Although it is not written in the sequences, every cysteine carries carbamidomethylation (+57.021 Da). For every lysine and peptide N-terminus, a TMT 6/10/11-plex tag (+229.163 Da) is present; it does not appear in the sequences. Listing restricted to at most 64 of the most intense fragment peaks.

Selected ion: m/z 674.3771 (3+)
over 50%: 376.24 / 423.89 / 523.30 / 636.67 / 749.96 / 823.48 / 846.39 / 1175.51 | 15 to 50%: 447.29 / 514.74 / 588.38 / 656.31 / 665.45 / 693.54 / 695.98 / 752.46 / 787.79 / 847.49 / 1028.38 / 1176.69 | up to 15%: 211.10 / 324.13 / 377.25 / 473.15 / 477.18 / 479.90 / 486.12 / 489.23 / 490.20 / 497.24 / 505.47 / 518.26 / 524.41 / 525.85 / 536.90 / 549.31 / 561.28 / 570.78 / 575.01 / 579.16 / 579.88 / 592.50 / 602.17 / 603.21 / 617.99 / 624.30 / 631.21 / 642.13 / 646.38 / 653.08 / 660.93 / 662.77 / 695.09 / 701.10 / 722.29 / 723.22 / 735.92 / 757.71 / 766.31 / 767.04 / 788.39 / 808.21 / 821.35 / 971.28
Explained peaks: 523.30 (y2), 749.96 (b11^2), 423.89 (y5^2), 636.67 (b9^2 or y3), 376.24 (y1), 846.39 (y5), 823.48 (b12^2), 1175.51 (b8), 588.38 (b8^2), 693.54 (b10^2), 1028.38 (b7), 1176.69 (b8+i), 514.74 (b7^2), 847.49 (y5+i), 524.41 (y2+i), 377.25 (y1+i), 579.16 (b8-H2O^2), 971.28 (b6), 525.85 (y7^2), 808.21 (b5), 497.24 (y6^2), 477.18 (b6-H2O^2), 486.12 (b6^2)
Peptide candidates:
#1 EFSNTYGFPIIFK | very high
Elemental formula: C93[13C]8H147N17[15N]2O24
Calculated monoisotopic mass: 2020.1075 Da
Error: +1.0 ppm
Cleavages seen: 7 of 12
Protein match: Pyruvate carboxylase, mitochondrial (PC, P11498)
Precursor neutral mass: 2020.109 Da
Residues whose order the peaks leave open: E1-T5, P9-I10

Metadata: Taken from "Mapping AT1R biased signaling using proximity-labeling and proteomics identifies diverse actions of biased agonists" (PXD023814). The sample was sourced from Homo sapiens. Conditions of this sample: material: cells (streptavidin-enriched proximity-labeled proteins); genotype: doxycycline-inducible AT1R-APEX overexpression; extract: biotin-streptavidin enrichment; method: TMT multiplexed labeling, Orbitrap. Digestion: trypsin. The data were collected using CID fragmentation. The fragment scans are low resolution (about ±0.5 m/z).